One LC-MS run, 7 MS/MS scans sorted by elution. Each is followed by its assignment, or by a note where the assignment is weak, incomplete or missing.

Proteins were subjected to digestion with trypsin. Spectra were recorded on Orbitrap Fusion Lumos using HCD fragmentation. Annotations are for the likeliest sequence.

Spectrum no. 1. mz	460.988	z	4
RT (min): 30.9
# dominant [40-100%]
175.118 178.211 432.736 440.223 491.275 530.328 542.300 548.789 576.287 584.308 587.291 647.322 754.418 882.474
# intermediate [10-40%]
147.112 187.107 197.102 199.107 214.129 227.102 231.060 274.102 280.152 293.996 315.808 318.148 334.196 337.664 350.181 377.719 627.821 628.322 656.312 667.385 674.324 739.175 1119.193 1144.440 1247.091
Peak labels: no ion series assigned
Ranked matches: no confident match

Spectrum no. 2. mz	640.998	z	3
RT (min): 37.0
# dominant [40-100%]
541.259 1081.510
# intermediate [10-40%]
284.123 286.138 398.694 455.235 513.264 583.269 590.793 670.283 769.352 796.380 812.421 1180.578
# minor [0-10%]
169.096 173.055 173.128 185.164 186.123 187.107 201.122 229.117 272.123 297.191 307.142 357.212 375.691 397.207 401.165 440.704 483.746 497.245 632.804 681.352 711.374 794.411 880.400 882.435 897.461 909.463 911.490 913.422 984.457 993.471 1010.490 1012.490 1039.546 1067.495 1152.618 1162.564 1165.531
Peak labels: a2+ = 173.13; b2+ = 201.12; y5+ = 670.28; b7+ = 711.37; y6+ = 769.35; b8-H2O+ = 794.41; b8+ = 812.42; y7+ = 882.44; b9+ = 911.49; y8-NH3+ = 993.47; y8+ = 1010.49; b10+ = 1039.55
Ranked matches:
#1 LSGRPEATVQLVEQYCK (90%)
Calculated monoisotopic mass: 1919.9775 Da
Matched intensity: 17%
Backbone bonds with an ion: 7 of 16

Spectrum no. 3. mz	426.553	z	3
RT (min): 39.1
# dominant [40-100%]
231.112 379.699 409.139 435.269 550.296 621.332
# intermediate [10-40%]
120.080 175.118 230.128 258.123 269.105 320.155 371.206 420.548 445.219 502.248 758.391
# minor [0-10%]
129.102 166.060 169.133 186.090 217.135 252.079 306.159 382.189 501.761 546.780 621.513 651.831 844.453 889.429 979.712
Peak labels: imm. F = 120.08; y1+ = 175.12; b2-H2O+ = 258.12; internal MH = 269.11; b5-H2O++ = 320.16; b3-H2O+ = 371.21; y6++ = 379.70; internal IMH = 382.19; prec-H2O+++ = 420.55; y7++ = 445.22; y8++ = 501.76; b4-H2O+ = 502.25; y4+ = 550.30; y5+ = 621.33; y6+ = 758.39; y7+ = 889.43
Ranked matches:
#1 QFIMHAD(+14.02)FVR (30%)
#2 QFIMHADFVR(+14.02) (20%)
Too few site-determining ions to place the modification firmly.

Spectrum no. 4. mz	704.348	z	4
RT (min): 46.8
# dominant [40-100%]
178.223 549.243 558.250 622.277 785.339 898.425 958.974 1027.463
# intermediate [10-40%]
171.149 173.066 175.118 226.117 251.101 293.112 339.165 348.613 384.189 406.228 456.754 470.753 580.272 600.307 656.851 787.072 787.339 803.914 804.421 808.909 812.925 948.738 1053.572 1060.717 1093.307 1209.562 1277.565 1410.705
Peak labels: y1+ = 175.12; internal PQ = 226.12; internal SY = 251.10; internal YE = 293.11; b8++ = 470.75; y5+ = 622.28; b12++ = 656.85; y6+ = 785.34; b15-H2O++ = 803.91; b15-NH3++ = 804.42; b15++ = 812.93; y7+ = 898.43; b17++ = 958.97; y8+ = 1027.46; b9+ = 1053.57; y10+ = 1277.57
Ranked matches:
#1 ARKPADW(+15.99)VITGTPQSYEIYGC(+57.02)MVR (35%)
#2 ARKP(+15.99)ADWVITGTPQSYEIYGC(+57.02)MVR (5%)
Too few site-determining ions to place the modification firmly.

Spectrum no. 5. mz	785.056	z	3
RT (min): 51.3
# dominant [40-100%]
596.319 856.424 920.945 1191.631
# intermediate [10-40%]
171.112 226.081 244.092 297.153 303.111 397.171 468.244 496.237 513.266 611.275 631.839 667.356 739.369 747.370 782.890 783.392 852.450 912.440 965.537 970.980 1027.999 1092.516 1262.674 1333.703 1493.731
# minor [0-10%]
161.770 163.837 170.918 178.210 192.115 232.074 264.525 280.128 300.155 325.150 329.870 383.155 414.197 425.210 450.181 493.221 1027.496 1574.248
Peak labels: b2+ = 171.11; internal EN-H2O = 226.08; internal AC(+57.02) = 232.07; internal EN = 244.09; b3+ = 300.16; internal AC(+57.02)A = 303.11; b4-NH3+ = 397.17; b4+ = 414.20; y3+ = 425.21; internal FAC(+57.02)A = 450.18; b5-NH3+ = 496.24; b5+ = 513.27; y10++ = 596.32; y5+ = 611.28; y11++ = 631.84; y12++ = 667.36; y6+ = 739.37; y13++ = 747.37; y14++ = 782.89; y14++ iso1 = 783.39; y7+ = 852.45; y15++ = 856.42; y16++ = 920.95; y18++ = 1027.50; y18++ iso1 = 1028.00; y10+ = 1191.63; y11+ = 1262.67; y12+ = 1333.70; y13+ = 1493.73
Ranked matches:
#1 GIENVEFAC(+57.02)AAPE(+14.02)VLKGEYSR (50%)

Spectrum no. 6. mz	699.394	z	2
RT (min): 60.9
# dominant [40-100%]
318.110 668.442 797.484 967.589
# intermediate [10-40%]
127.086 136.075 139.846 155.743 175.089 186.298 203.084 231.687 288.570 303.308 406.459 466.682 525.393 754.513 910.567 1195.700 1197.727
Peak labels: a2+ = 175.09; b2+ = 203.08; b3+ = 318.11; y6+ = 668.44; y7+ = 797.48; y8+ = 910.57; y9+ = 967.59; y11+ = 1195.70
Ranked matches:
#1 AMDLGIQ(+0.98)PLAVIR (99%)
Calculated monoisotopic mass: 1396.7748 Da
Matched intensity: 68%
Backbone bonds with an ion: 6 of 12

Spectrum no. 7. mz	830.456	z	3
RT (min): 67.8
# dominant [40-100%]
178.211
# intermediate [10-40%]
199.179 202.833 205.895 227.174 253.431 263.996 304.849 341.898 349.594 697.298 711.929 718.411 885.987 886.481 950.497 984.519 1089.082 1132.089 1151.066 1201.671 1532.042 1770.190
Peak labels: no ion series assigned
Ranked matches: not identified